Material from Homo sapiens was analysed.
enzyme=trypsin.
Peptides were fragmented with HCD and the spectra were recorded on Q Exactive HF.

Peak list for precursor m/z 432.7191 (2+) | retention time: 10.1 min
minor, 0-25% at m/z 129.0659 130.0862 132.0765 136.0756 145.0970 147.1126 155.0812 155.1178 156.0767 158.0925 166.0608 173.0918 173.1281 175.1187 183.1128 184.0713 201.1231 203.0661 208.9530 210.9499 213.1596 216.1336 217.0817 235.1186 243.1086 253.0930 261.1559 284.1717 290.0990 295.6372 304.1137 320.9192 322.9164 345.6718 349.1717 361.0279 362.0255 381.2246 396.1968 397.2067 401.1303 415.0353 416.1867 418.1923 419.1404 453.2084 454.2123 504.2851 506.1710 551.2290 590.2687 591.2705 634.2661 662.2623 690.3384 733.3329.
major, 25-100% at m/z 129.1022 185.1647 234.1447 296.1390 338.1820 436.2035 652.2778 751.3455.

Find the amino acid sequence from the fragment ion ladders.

The neutral mass of the precursor (m/z 432.7191, 2+) is 863.424 Da.

y series (read from the C-terminus; start 19.018, water plus a proton):
y1 147.1126: +128.0948 = K
y2 234.1447: +87.0321 = S
y3 349.1717: +115.0270 = D
y4 436.2035: +87.0318 = S
y5 551.2290: +115.0255 = D
y6 652.2778: +101.0488 = T
y7 751.3455: +99.0677 = V
Final y -> MH+: 113.09 = L/I

matched_peptide = IVTDSDSK; calculated_mass = 863.424 Da. Telling L from I takes more than these masses.

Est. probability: 99%
Fragment matches:
* 129.1022 = y1-H2O+
* 130.0862 = y1-NH3+
* 147.1126 = y1+
* 173.1281 = int VT-CO
* 183.1128 = int VT-H2O
* 185.1647 = a2+
* 201.1231 = int VT
* 203.0661 = int DS
* 213.1596 = b2+
* 216.1336 = y2-H2O+
* 217.0817 = int TD
* 234.1447 = y2+
* 290.0990 = int SDS
* 304.1137 = int TDS
* 349.1717 = y3+
* 418.1923 = y4-H2O+
* 419.1404 = int TDSD
* 436.2035 = y4+
* 551.2290 = y5+
* 634.2661 = y6-H2O+
* 652.2778 = y6+
* 733.3329 = y7-H2O+
* 751.3455 = y7+